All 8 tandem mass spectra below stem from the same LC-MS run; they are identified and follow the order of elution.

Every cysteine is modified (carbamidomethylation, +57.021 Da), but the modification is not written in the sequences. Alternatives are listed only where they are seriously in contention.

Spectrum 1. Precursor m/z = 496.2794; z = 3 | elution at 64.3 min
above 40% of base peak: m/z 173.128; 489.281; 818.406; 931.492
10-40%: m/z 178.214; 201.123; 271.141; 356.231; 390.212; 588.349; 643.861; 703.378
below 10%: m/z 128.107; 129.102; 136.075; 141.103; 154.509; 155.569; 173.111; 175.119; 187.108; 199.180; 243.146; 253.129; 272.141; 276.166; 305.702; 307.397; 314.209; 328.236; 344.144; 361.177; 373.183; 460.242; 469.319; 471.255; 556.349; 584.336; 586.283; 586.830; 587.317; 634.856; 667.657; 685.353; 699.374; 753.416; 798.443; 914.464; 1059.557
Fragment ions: {"y1": 175.119, "y2": 276.166, "y3": 390.212, "y4": 489.281, "y5": 588.349, "y6": 703.378, "y7": 818.406, "y8": 931.492, "y9^2+": 587.317, "y10^2+": 643.861, "b2": 201.123, "b3": 314.209, "b4": 556.349, "y3-17": 373.183, "y8-17": 914.464, "y10-18^2+": 634.856, "a2": 173.128, "int LK[GG]-28": 328.236, "int IDD": 344.144, "int LK[GG]": 356.231, "int ILK[GG]": 469.319, "int K[GG]ID": 471.255, "int K[GG]IDD": 586.283}
Peptide call: SILK[GG]IDDVVNTR
Confidence: 99%
Theoretical neutral mass: 1485.8151 Da | Stretches of unproven order: S1-I2

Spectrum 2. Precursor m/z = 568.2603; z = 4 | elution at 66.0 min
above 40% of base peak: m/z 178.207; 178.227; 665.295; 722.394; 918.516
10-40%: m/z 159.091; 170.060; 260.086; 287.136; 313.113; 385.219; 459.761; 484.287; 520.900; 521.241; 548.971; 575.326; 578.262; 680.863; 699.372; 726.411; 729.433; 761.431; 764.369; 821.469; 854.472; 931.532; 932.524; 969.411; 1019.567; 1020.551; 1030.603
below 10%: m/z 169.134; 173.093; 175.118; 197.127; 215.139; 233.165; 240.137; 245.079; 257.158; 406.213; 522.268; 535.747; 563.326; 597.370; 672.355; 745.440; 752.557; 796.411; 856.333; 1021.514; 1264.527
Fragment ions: {"y3": 406.213, "y4": 521.241, "y5": 578.262, "y6": 665.295, "y7": 764.369, "b10": 1264.527, "immonium W": 159.091}
Peptide call: WAEYHADIYDK[GG]VSGDMQK
Confidence: 90%
Theoretical neutral mass: 2269.0110 Da | Stretches of unproven order: W1-D10, M16-K18

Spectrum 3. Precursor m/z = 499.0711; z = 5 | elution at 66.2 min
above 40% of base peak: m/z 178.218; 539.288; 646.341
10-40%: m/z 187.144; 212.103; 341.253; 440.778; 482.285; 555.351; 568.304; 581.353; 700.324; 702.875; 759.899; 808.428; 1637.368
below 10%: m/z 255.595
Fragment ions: {"y4": 482.285, "y5": 581.353, "y10^2+": 646.341, "y11^2+": 702.875, "y12^2+": 759.899, "y13^2+": 808.428, "y13^3+": 539.288, "y14^3+": 568.304, "b3": 341.253, "b5": 555.351, "int PN": 212.103}
Peptide call: KVIVDFSSPNIAK[GG]EMHVGHLR
Confidence: 90%
Theoretical neutral mass: 2490.3165 Da | Stretches of unproven order: K1-I3, V4-D5, F6-S7, A12-H16, G18-R21

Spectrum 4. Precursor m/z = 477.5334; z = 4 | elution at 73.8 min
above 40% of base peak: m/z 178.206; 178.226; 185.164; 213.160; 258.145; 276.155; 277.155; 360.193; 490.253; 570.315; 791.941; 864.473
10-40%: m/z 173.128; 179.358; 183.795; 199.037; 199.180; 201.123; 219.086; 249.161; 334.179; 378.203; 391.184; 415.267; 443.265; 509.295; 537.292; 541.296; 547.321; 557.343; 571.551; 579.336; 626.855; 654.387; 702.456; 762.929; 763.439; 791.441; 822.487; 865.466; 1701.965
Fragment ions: {"y2": 276.155, "y3": 391.184, "y4": 490.253, "y9^2+": 570.315, "y10^2+": 626.855, "y12^2+": 791.441, "b2": 213.160, "y2-18": 258.145, "a2": 185.164, "int PRPW": 537.292, "y12^2+ iso1": 791.941}
Peptide call: VLLSK[GG]LPRPWIVDEK
Confidence: 99%
Theoretical neutral mass: 1906.1040 Da | Stretches of unproven order: V1-L2, S4-K5, P7-I11, E14-K15

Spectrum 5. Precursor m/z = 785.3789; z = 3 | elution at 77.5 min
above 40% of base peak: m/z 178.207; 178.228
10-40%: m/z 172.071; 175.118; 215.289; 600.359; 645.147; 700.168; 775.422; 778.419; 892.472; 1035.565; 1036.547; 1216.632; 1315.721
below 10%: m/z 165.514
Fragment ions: {"y1": 175.118, "y5": 775.422, "y9": 1216.632, "y10": 1315.721, "b2": 172.071}
Peptide call: GNYSTDQLCVLDNVK[GG]MNLR
Confidence: 90%
Theoretical neutral mass: 2353.1155 Da | Stretches of unproven order: G1-N2, Y3-C9, L11-V14, K15-L18

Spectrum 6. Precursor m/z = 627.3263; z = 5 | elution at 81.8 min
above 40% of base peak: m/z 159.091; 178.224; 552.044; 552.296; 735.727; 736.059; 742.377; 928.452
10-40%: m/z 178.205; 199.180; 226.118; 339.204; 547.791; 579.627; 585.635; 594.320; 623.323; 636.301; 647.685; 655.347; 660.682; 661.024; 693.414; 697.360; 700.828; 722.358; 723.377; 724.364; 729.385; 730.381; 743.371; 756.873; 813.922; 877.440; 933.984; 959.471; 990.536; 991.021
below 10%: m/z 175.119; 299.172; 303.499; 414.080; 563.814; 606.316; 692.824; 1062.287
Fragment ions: {"y1": 175.119, "y6": 722.358, "y11^2+": 636.301, "y13^2+": 756.873, "y15^2+": 877.440, "y16^2+": 933.984, "y17^2+": 990.536, "y17^3+": 660.682, "y19^3+": 735.727, "b6": 742.377, "b7": 928.452, "b6-18": 724.364, "b16-18^2+": 991.021, "int PQL": 339.204, "immonium W": 159.091, "y19^3+ iso1": 736.059}
Peptide call: K[GG]EGLEAWPQLLQLLQHSTHSPHSPER
Confidence: 90%
Theoretical neutral mass: 3131.5901 Da | Stretches of unproven order: K1-A6, P8-Q9, Q12-L13, L14-Q15, H16-S20, P21-E25

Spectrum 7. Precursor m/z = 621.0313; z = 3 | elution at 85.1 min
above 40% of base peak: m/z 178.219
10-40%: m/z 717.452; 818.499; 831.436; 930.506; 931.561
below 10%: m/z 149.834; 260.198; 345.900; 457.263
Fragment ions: {"y2": 260.198, "y7": 717.452, "y8": 818.499, "b7": 831.436, "b8": 930.506}
Peptide call: LK[GG]FPSGSVLTGTLSVLK
Confidence: 90%
Theoretical neutral mass: 1860.0720 Da | Stretches of unproven order: L1-S7, G11-V15, L16-K17

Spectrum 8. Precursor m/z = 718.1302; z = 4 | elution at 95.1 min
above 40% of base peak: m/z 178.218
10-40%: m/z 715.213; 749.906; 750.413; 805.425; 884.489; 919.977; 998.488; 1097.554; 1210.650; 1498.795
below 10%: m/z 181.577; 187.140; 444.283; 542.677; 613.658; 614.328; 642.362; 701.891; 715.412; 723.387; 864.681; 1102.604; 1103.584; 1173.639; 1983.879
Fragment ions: {"y9": 1102.604, "y10": 1173.639, "y13": 1498.795, "y13^2+": 749.906, "y16^2+": 919.977, "y16^3+": 613.658, "b5": 642.362, "b7": 884.489, "y14-17^2+": 805.425, "y13^2+ iso1": 750.413}
Peptide call: IK[GG]SQALEFPDQPDIAEDLKDLITR
Confidence: 90%
Theoretical neutral mass: 2868.4869 Da | Stretches of unproven order: I1-A5, L6-E7, P9-Q11, P12-I14, E16-R24

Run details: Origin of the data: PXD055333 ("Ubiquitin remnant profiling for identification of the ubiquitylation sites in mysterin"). The sample analysed here came from Homo sapiens. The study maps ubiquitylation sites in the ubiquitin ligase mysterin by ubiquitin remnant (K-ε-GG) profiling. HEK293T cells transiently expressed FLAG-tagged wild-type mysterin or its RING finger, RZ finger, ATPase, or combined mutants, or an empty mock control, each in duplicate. The sample: strain: HEK293T; material: cells; genotype: mysterin RING finger mutant (H4014N) overexpression; extract: K-ε-GG ubiquitin remnant peptide enrichment. Digestion protease: trypsin. The fragmentation method was HCD, and the measurements were made on Orbitrap Fusion Lumos.